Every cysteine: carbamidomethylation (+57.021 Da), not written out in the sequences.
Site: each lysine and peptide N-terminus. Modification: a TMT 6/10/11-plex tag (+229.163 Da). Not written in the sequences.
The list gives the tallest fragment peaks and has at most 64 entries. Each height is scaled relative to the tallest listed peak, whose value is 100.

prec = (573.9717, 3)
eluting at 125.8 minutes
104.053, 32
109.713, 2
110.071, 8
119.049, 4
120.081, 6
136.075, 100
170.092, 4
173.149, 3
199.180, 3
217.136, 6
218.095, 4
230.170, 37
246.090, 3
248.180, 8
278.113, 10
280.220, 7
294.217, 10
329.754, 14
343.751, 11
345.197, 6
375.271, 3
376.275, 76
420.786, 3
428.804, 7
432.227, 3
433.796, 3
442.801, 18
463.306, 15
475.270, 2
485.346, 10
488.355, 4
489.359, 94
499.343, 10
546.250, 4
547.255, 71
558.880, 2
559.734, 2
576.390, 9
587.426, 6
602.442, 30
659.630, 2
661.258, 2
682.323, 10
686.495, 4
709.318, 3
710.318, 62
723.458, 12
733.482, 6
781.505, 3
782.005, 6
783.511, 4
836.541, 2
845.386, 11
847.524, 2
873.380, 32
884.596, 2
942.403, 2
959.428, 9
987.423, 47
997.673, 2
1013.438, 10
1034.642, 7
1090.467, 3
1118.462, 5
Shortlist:
1) DSDYYNMLLK | near certain
Precursor mass error: -1.3 ppm | Matched intensity: 73% | Order not fixed by the main ion series: none
Matched peaks:
104.053, 32 <Imm-M>
109.713, 2 <?>
110.071, 8 <?>
119.049, 4 <?>
120.081, 6 <?>
136.075, 100 <Imm-Y>
170.092, 4 <?>
173.149, 3 <?>
199.180, 3 <?>
217.136, 6 <?>
218.095, 4 <int. NM-CO>
230.170, 37 <tag ion>
246.090, 3 <int. NM>
248.180, 8 <?>
278.113, 10 <int. YN>
280.220, 7 <?>
294.217, 10 <?>
329.754, 14 <?>
343.751, 11 <?>
345.197, 6 <b1+>
375.271, 3 <?>
376.275, 76 <y1+>
420.786, 3 <?>
428.804, 7 <?>
432.227, 3 <b2+>
433.796, 3 <?>
442.801, 18 <?>
463.306, 15 <?>
475.270, 2 <?>
485.346, 10 <?>
488.355, 4 <?>
489.359, 94 <y2+>
499.343, 10 <?>
546.250, 4 <?>
547.255, 71 <b3+>
558.880, 2 <?>
559.734, 2 <?>
576.390, 9 <?>
587.426, 6 <?>
602.442, 30 <y3+>
659.630, 2 <?>
661.258, 2 <?>
682.323, 10 <a4+>
686.495, 4 <?>
709.318, 3 <?>
710.318, 62 <b4+>
723.458, 12 <?>
733.482, 6 <y4+>
781.505, 3 <?>
782.005, 6 <?>
783.511, 4 <?>
836.541, 2 <?>
845.386, 11 <a5+>
847.524, 2 <y5+>
873.380, 32 <b5+>
884.596, 2 <?>
942.403, 2 <?>
959.428, 9 <a6+>
987.423, 47 <b6+>
997.673, 2 <?>
1013.438, 10 <?>
1034.642, 7 <?>
1090.467, 3 <a7+>
1118.462, 5 <b7+>
Looks chimeric with: KVPTIFLSK, charge 3, m/z 574.05; its peaks: y2+ 463.306, y3+ 576.390, b2+ 686.495, y4+ 723.458, y5+ 836.541, b4+ 884.596, b5+ 997.673, y7+ 1034.642

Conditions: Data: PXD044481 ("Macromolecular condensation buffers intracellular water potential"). The material is from Mus musculus. Sample conditions: material: primary lung fibroblasts; tmt channels: control, hypoosmotic, hyperosmotic, low temperature, high temperature (duplicates) mixed in one run. Proteins were digested with trypsin. MS/MS on Q Exactive, fragmentation by HCD.